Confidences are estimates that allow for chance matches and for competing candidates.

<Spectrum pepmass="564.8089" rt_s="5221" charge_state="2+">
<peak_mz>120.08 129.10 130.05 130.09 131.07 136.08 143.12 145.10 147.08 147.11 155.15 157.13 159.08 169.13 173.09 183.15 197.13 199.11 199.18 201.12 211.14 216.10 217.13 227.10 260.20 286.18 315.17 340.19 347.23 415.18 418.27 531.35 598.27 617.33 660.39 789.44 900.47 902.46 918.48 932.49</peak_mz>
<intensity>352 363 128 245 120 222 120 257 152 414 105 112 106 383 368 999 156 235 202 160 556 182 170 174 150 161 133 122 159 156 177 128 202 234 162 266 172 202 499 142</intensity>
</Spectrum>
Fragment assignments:
129.10: y1-H2O
130.09: y1-NH3
147.11: y1
159.08: internal AS
183.15: a2
201.12: internal SL
211.14: b2
260.20: y2
340.19: b3
347.23: y3
418.27: y4
531.35: y5
598.27: b5
660.39: y6
900.47: y8-H2O
918.48: y8
Call: (+26.02)-LAEEELASLK, probability 85%
PTMs: an acetaldehyde adduct on the N-terminus; Calculated monoisotopic mass: 1127.6074 Da; Precursor error: -3.7 ppm; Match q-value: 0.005; Residues whose order the peaks leave open: L1-A2

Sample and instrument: Biological source: Marchantia polymorpha. Proteolytic enzyme: trypsin. Measured on Orbitrap Exploris 480 (HCD).